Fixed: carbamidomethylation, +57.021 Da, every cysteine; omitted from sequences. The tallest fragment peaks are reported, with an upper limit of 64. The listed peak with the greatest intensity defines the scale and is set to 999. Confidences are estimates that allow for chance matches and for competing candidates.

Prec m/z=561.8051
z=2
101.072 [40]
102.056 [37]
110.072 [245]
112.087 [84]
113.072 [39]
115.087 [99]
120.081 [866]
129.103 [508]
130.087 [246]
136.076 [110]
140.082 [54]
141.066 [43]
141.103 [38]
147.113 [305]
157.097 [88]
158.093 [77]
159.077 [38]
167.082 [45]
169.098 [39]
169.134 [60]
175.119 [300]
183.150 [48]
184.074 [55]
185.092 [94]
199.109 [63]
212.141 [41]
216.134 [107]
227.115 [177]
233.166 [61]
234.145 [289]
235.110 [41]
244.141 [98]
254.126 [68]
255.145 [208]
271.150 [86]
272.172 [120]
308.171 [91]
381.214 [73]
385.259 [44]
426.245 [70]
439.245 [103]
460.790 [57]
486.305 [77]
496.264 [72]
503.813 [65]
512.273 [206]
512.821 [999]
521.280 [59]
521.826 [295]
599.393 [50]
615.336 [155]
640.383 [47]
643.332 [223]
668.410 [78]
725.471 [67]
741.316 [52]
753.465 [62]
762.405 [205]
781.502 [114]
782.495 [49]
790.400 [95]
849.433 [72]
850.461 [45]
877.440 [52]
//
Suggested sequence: SRLS[Phospho]LTLPR
ID confidence: near certain
Competing matches: n/a
Chemical formula: C45H84N15O16P
Calculated mass: 1121.5958 Da
Precursor error: -0.1 ppm
Bonds covered: 6 of 8
Organism: Neurospora crassa
Residues the ladder does not order: S1-R2, L3-S4
Identified fragments:
mz,ion
175.119,y1+
272.172,y2+
385.259,y3+
486.305,y4+
599.393,y5+
244.141,b2+
158.093,y1-NH3+
255.145,y2-NH3+
668.410,y6-H3PO4+
781.502,y7-H3PO4+
227.115,b2-NH3+
426.245,b4-H3PO4+
640.383,b6-H3PO4+
753.465,b7-H3PO4+
512.821,precursor-H3PO4++
112.087,Imm-R-NH3

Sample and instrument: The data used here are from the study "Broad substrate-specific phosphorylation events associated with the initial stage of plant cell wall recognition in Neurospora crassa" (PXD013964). The sample was sourced from Neurospora crassa. Proteins were digested with trypsin. Instrument | Q Exactive.